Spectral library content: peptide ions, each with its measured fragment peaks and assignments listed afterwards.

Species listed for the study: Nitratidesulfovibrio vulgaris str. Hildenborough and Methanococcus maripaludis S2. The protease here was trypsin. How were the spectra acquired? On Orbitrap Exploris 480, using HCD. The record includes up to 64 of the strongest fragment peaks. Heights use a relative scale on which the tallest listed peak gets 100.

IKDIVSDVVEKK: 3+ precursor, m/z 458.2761
104.053 ... 4
120.081 ... 8
129.103 ... 100 y(1)-H2O
130.087 ... 5 y(1)-NH3
147.113 ... 14 y(1)
175.120 ... 13
187.109 ... 7 VS internal
201.124 ... 30 DI-CO internal
203.068 ... 5 SD internal
229.119 ... 20 DI internal
240.135 ... 10 EK-H2O internal
242.188 ... 5 b(2)
244.131 ... 5 KD internal
248.679 ... 10
252.165 ... 4 y(4)++
257.199 ... 4 y(2)-H2O
258.147 ... 5 EK internal
271.189 ... 16
275.209 ... 22 y(2)
301.698 ... 9 y(5)++
302.137 ... 4 VSD internal
328.188 ... 6 DIV internal
328.705 ... 3 b(6)++
357.215 ... 17 b(3)
385.210 ... 11
386.245 ... 9 y(3)-H2O
392.253 ... 3
393.663 ... 4
401.207 ... 3 VSDV internal
402.728 ... 9 y(7)++
404.253 ... 19 y(3)
420.581 ... 4 y(11)+++
428.289 ... 3
441.283 ... 6
442.305 ... 4 a(4)
449.755 ... 11
452.264 ... 13 y(8)++
456.285 ... 7 KDIV internal
460.318 ... 4
468.246 ... 13
470.301 ... 12 b(4)
503.320 ... 49 y(4)
530.251 ... 5
537.355 ... 4
557.329 ... 3
566.317 ... 19 y(10)++
569.371 ... 7 b(5)
574.365 ... 3
602.392 ... 17 y(5)
621.860 ... 3 y(11)-NH3++
630.364 ... 28 y(11)++
631.357 ... 4
658.341 ... 10
717.415 ... 16 y(6)
753.428 ... 5 b(7)-H2O
757.423 ... 4
771.428 ... 27 b(7)
786.444 ... 4 y(7)-H2O
804.449 ... 52 y(7)
870.503 ... 5 b(8)
885.509 ... 3 y(8)-H2O
903.516 ... 24 y(8)
1131.652 ... 3
1132.645 ... 4
Chance of being right: 99%

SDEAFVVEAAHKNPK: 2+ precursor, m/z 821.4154
129.103 ... 14 y(1)-H2O
147.113 ... 11 y(1)
187.109 ... 5
203.067 ... 9 b(2)
244.166 ... 15 y(2)
246.182 ... 22
259.095 ... 5
261.092 ... 5
298.141 ... 8
332.110 ... 16 b(3)
346.126 ... 16
358.210 ... 7 y(3)
360.159 ... 9
377.223 ... 41
385.137 ... 5 b(4)-H2O
390.134 ... 11
403.148 ... 25 b(4)
417.200 ... 6
427.183 ... 7
445.194 ... 49
459.155 ... 6
477.167 ... 31
483.208 ... 5
486.307 ... 5 y(4)
500.238 ... 34
505.193 ... 5
506.267 ... 32
522.214 ... 7
544.265 ... 11
548.240 ... 18
550.216 ... 17 b(5)
558.225 ... 33
563.324 ... 9
576.235 ... 100
604.265 ... 6
620.347 ... 10 y(11)++
623.363 ... 7 y(5)
630.284 ... 6
635.310 ... 16
647.309 ... 13
649.287 ... 9 b(6)
657.294 ... 19
675.304 ... 43
692.329 ... 7
694.414 ... 7
720.396 ... 6 y(13)++
722.344 ... 17
735.832 ... 10
748.367 ... 5 b(14)++
750.387 ... 5
757.457 ... 7
765.441 ... 14 y(7)
803.392 ... 36
804.367 ... 5
812.408 ... 10 parent-H2O++
812.893 ... 87
894.481 ... 24 y(8)
993.553 ... 41 y(9)
1092.623 ... 26 y(10)
1185.613 ... 7
1205.560 ... 6
1239.701 ... 13 y(11)
1284.628 ... 5 b(12)
1398.673 ... 6 b(13)
Chance of being right: 90%

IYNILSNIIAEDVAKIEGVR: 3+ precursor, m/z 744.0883
119.082 ... 21
120.081 ... 30
129.103 ... 38
136.076 ... 59 imm Y
147.114 ... 11
175.119 ... 16 y(1)
185.130 ... 13 IA internal
191.083 ... 10
194.802 ... 11
200.140 ... 35 AK internal
202.083 ... 12 SN internal
228.135 ... 29 NI internal
230.115 ... 21
249.160 ... 95 a(2)
277.155 ... 46 b(2)
278.115 ... 28 YN internal
301.154 ... 25
315.168 ... 37 LSN internal
331.210 ... 12 y(3)
341.222 ... 15
391.199 ... 100 b(3)
400.262 ... 14
428.253 ... 28 NILS internal
460.249 ... 19 y(4)
504.282 ... 25 b(4)
573.333 ... 12 y(5)
593.828 ... 20 y(11)++
650.365 ... 46 y(12)++
701.432 ... 16 y(6)
706.904 ... 13 y(13)++
763.929 ... 20 y(14)++
764.443 ... 13
772.477 ... 27 y(7)
807.448 ... 95 y(15)++
827.376 ... 11
847.792 ... 14
863.988 ... 97 y(16)++
871.540 ... 21 y(8)
920.530 ... 18 y(17)++
921.024 ... 26 y(17)++ 13C
977.569 ... 51 y(18)++
978.055 ... 40
986.564 ... 36 y(9)
994.053 ... 17
1037.072 ... 27
1059.100 ... 19 y(19)++
1102.104 ... 20
1115.603 ... 38 y(10)
1137.108 ... 17
1137.612 ... 27
1172.617 ... 14
1173.149 ... 17
1186.647 ... 100 y(11)
1216.645 ... 21
1299.714 ... 60 y(12)
1300.739 ... 34
Chance of being right: 99%

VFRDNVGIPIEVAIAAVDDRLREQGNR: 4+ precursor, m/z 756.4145
175.119 ... 5 y(1)
183.150 ... 11 IP-CO internal
211.145 ... 8 IP internal
340.188 ... 22 PIE internal
343.529 ... 24 y(8)+++
381.872 ... 13 y(9)+++
394.707 ... 5 b(7)++
437.250 ... 5
439.257 ... 5 PIEV internal
451.249 ... 5 b(8)++
499.776 ... 9 b(9)++
510.293 ... 5 PIEVA internal
514.789 ... 11 y(8)++
538.621 ... 4
561.970 ... 5 y(15)+++
572.303 ... 10 y(9)++
594.990 ... 10 y(16)+++
620.840 ... 10 b(11)++
638.004 ... 7 y(17)+++
638.341 ... 9 y(17)+++ 13C
670.364 ... 6
702.380 ... 11
705.879 ... 7
706.365 ... 7
708.052 ... 92 y(19)+++
714.870 ... 9 y(12)++
731.388 ... 4 b(6)
732.379 ... 4
741.383 ... 8 y(6)-H2O
741.882 ... 10 y(13)-NH3++
745.417 ... 7
750.390 ... 22 y(13)++
751.910 ... 5 parent-H2O++++
752.158 ... 12 parent-NH3++++
752.406 ... 12 parent-NH3++++ 13C
788.407 ... 34 b(7)
797.929 ... 7 y(14)-H2O++
798.424 ... 13 y(14)-NH3++
806.932 ... 19 y(14)++
824.443 ... 5
833.447 ... 11 y(15)-H2O++
833.941 ... 17 y(15)-NH3++
842.451 ... 22 y(15)++
873.498 ... 21 a(8)
874.490 ... 11 b(17)-NH3++
882.985 ... 6 y(16)-H2O++
883.476 ... 10 b(8)-H2O
891.985 ... 17 y(16)++
901.491 ... 100 b(8)
947.504 ... 10 y(17)-H2O++
947.999 ... 17 y(17)-NH3++
948.987 ... 4
950.182 ... 4 b(26)+++
956.506 ... 28 y(17)++
1004.540 ... 6 y(18)-NH3++
1013.051 ... 9 y(18)++
1043.576 ... 4
1044.062 ... 8
1052.577 ... 11 y(19)-H2O++
1053.066 ... 17 y(19)-NH3++
1061.580 ... 27 y(19)++
1062.559 ... 11
1111.634 ... 5 b(10)
1240.675 ... 9 b(11)
Chance of being right: 99%